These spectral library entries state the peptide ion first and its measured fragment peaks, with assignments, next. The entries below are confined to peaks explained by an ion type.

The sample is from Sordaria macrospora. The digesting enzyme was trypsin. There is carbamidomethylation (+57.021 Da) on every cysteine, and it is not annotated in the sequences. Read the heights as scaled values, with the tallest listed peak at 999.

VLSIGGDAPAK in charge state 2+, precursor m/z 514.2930
72.079	350	immonium V
84.081	16	immonium K-NH3
86.097	590	immonium L/I
129.102	58	y1-H2O
130.086	18	y1-NH3
141.103	11	internal AP-CO
147.113	62	y1
169.097	16	internal AP
185.165	999	a2
201.123	112	y2-NH3
213.160	448	b2
218.150	11	y2
230.077	10	internal GGD
240.134	13	internal APA
258.144	14	internal SIG
282.181	218	b3-H2O
300.191	151	b3
315.201	507	y3
386.240	235	y4
558.289	120	y6
597.297	14	y7-H2O
615.308	790	y7
728.391	205	y8
797.420	15	y9-H2O
815.426	911	y9
Assignment confidence: 0.99

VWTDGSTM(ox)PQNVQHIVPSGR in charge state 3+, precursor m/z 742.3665
175.119	23	y1
217.082	23	internal TD
226.118	46	internal PQ
232.141	25	y2
258.161	335	a2
274.102	16	internal TDG
286.155	370	b2
288.133	19	internal WT
340.161	29	internal PQN
399.197	36	y4-NH3
416.226	999	y4
439.229	32	internal PQNV
515.293	426	y5
628.377	178	y6
765.436	262	y7
893.498	222	y8
1106.614	145	y10
1314.693	23	y12-NH3
1331.717	740	y12
1461.714	73	y13-NH3
1478.754	41	y13
1875.924	172	y18-CH4SO
Assignment confidence: 0.99

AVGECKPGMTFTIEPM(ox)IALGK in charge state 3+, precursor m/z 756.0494
171.113	297	b2
187.071	70	internal GE
187.144	111	internal TI-CO
204.134	169	y2
215.139	124	internal TI
228.134	67	b3
243.133	130	internal IE
245.096	75	internal PM(ox)
289.132	185	internal CK
317.219	112	y3
347.101	135	internal GEC
357.175	43	b4
358.178	111	internal PM(ox)I
388.255	139	y4
429.217	133	internal PM(ox)IA
501.341	82	y5
534.237	55	internal PGMTF
542.301	69	internal PM(ox)IAL
681.429	420	y7-CH4SO
745.430	999	y7
810.468	84	y8-CH4SO
856.457	117	y8-H2O
874.471	401	y8
930.411	67	b9
987.559	215	y9
1031.462	155	b10
1088.611	182	y10
1178.542	53	b11
1261.556	253	b12-H2O
1279.571	41	b12
1557.836	56	y15-CH4SO
1558.839	73	y15-CH4SO isotope
1621.806	66	y15
Assignment confidence: 0.99